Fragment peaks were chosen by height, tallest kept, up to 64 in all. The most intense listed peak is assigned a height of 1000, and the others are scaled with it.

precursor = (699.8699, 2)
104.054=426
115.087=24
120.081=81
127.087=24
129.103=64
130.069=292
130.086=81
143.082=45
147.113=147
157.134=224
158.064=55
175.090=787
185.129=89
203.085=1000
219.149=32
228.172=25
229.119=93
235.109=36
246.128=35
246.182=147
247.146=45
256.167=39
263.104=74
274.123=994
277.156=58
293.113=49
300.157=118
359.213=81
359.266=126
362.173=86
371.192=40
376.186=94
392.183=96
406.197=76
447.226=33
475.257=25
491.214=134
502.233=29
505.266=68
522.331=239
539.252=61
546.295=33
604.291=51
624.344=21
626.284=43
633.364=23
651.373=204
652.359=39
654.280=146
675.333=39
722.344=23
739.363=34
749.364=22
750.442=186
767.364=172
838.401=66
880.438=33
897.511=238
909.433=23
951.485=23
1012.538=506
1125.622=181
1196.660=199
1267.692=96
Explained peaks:
m/z 104.054: immonium M
m/z 115.087: internal AA-CO
m/z 120.081: immonium F
m/z 129.103: y1-H2O
m/z 130.086: y1-NH3
m/z 143.082: internal AA
m/z 147.113: y1
m/z 157.134: internal AL-CO
m/z 175.090: a2
m/z 185.129: internal AL
m/z 203.085: b2
m/z 219.149: internal FV-CO
m/z 228.172: y2-H2O
m/z 229.119: internal LD
m/z 235.109: internal DF-CO
m/z 246.128: a3
m/z 246.182: y2
m/z 247.146: internal FV
m/z 256.167: internal AAL
m/z 263.104: internal DF
m/z 274.123: b3
m/z 277.156: internal YL
m/z 293.113: internal EY
m/z 300.157: internal ALD
m/z 359.266: y3
m/z 362.173: internal DFV
m/z 371.192: internal AALD
m/z 376.186: internal LDF
m/z 392.183: internal VEY
m/z 406.197: internal EYL
m/z 447.226: internal ALDF
m/z 475.257: internal LDFV
m/z 491.214: internal DFVE
m/z 502.233: b5
m/z 505.266: internal VEYL
m/z 522.331: y4
m/z 539.252: internal FVEY
m/z 633.364: y5-H2O
m/z 651.373: y5
m/z 750.442: y6
m/z 897.511: y7
m/z 1012.538: y8
m/z 1125.622: y9
m/z 1196.660: y10
m/z 1267.692: y11
Top hit: MAALDFVEYLVK
Probability: 0.99
Also possible: none in contention
Molecular formula: C66H103N13O18S
Mass error: -0.9 ppm
Protein: Elongation factor 3 (FUG_LOCUS416569, A0A2H3GMK4)
Protein positions: 152-163
Protein's organism: Gibberella zeae
Residues the ladder does not order: none

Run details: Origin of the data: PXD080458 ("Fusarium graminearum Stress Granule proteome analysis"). Sample origin: Fusarium graminearum. Conditions of this sample: extract: stress granule-enriched fraction. Protease: trypsin. Acquisition instrument: Q Exactive.